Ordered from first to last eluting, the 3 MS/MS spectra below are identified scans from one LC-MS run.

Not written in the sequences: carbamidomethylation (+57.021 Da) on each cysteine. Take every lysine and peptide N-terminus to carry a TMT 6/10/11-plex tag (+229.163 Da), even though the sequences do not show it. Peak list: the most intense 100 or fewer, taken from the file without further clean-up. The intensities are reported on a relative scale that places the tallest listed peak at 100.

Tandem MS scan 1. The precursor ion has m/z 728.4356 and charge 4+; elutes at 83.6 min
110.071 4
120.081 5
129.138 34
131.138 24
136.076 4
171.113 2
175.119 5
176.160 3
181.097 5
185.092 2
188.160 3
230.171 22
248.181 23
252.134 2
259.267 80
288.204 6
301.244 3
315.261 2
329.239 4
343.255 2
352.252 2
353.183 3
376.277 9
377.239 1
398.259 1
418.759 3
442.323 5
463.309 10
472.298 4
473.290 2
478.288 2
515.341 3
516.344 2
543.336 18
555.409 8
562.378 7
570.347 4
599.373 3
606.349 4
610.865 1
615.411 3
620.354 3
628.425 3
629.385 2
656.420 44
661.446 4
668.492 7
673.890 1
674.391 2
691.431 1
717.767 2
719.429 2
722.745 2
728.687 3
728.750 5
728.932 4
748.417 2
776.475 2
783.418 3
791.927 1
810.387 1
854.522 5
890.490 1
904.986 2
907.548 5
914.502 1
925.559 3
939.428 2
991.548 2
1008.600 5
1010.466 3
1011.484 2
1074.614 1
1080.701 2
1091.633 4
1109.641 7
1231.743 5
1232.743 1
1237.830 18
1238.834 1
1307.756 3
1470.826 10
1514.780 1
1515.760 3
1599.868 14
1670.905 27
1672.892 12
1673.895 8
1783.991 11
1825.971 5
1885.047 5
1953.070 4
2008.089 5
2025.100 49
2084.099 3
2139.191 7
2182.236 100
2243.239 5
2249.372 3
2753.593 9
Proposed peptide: VLLIPKDPNDDKNVIMEIR picked at isotope +1
Conf.: fairly confident
PTMs: only the fixed ones
Backbone bonds with an ion: 9 of 18
Interpreted peaks:
129.138	reporter
131.138	reporter
175.119	y1
230.171	intact tag
288.204	y2
301.244	a1
329.239	b1
442.323	b2
555.409	b3
668.492	b4
673.890	y9²⁺
674.391	y9²⁺ 13C
1231.743	y8
1232.743	y8 13C
1237.830	b7
1238.834	b7 13C
1672.892	y12
1673.895	y12 13C

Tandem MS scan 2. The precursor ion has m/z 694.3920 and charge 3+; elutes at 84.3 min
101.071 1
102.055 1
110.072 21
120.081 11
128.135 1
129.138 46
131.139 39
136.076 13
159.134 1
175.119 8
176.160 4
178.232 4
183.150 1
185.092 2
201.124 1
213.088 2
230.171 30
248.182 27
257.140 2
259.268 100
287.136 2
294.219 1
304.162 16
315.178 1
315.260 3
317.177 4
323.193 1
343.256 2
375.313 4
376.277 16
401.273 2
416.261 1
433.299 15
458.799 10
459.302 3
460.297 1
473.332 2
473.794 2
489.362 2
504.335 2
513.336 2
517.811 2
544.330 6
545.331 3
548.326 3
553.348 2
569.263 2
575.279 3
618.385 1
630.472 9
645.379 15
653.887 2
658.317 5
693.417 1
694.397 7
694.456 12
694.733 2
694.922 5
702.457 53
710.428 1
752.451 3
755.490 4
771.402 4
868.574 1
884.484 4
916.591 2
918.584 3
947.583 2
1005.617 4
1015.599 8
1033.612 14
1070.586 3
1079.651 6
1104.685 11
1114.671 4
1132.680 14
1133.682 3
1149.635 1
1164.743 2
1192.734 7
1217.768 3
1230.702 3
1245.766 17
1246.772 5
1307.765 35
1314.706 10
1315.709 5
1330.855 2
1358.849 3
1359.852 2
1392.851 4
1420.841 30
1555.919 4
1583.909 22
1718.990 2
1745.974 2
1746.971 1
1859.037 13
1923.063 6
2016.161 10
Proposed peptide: KDPFSVLIM[Oxidation]GVDER picked at isotope +1
Conf.: confident
PTMs: oxidation on M9
Backbone bonds with an ion: 10 of 13
Interpreted peaks:
102.055	immonium E
120.081	immonium F
128.135	reporter
129.138	reporter
131.139	reporter
175.119	y1
230.171	intact tag
287.136	y2-NH3
294.219	b1²⁺
304.162	y2
473.794	b4²⁺
575.279	y5
658.317	y6-CH4SO
702.457	b2
771.402	y7-CH4SO
884.484	y8-CH4SO
1005.617	a5
1015.599	b5-H2O
1033.612	b5
1070.586	y10-CH4SO
1104.685	a6
1114.671	b6-H2O
1132.680	b6
1133.682	b6 13C
1217.768	a7
1245.766	b7
1246.772	b7 13C
1314.706	y12-CH4SO
1315.709	y12-CH4SO 13C
1330.855	a8
1358.849	b8
1359.852	b8 13C

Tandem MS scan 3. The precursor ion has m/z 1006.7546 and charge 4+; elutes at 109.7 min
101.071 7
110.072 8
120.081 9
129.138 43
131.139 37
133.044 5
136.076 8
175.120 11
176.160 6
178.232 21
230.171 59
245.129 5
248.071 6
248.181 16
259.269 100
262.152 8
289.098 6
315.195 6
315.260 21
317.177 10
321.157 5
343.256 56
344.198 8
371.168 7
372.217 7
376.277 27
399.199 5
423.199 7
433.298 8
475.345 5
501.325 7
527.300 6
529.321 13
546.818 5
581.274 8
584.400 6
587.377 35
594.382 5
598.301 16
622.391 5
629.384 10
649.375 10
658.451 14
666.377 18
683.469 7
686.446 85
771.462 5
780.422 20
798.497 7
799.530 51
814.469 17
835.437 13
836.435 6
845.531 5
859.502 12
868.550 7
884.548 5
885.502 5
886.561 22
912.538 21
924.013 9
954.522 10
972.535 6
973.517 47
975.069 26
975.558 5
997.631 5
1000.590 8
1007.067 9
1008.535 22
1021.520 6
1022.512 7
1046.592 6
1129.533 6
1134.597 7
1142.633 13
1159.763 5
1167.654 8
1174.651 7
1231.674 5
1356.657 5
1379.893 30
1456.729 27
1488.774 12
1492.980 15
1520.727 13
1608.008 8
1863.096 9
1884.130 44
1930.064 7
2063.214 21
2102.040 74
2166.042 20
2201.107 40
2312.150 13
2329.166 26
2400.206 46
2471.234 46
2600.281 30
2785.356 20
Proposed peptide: IPFVISCQGQEAAQVGAAFALDREM[Oxidation]DYVLPYYR picked at isotope +1
Conf.: fairly confident
PTMs: oxidation on M25
Backbone bonds with an ion: 14 of 32
Interpreted peaks:
101.071	immonium Q
120.081	immonium F
129.138	reporter
131.139	reporter
133.044	immonium C(cam)
136.076	immonium Y
175.120	y1
230.171	intact tag
315.260	a1
321.157	y2-NH3
343.256	b1
344.198	PFV internal
581.274	y4-NH3
587.377	b3
598.301	y4
658.451	a4
686.446	b4
799.530	b5
868.550	b6-H2O
886.561	b6
973.517	y7
1046.592	b7
1174.651	b8
1231.674	b9
1456.729	y11-CH4SO
1488.774	b11
1520.727	y11
2102.040	y18-CH4SO
2166.042	y18
2201.107	y19-CH4SO
2329.166	y20-CH4SO
2400.206	y21-CH4SO
2471.234	y22-CH4SO
2600.281	y23-CH4SO
2785.356	y25-CH4SO

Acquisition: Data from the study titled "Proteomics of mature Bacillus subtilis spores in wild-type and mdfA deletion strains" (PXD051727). Sample organism: Bacillus subtilis PY79. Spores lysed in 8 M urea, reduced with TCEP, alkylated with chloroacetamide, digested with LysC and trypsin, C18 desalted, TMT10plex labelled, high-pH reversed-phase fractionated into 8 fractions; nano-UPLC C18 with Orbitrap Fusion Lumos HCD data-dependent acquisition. The enzyme used for digestion was trypsin.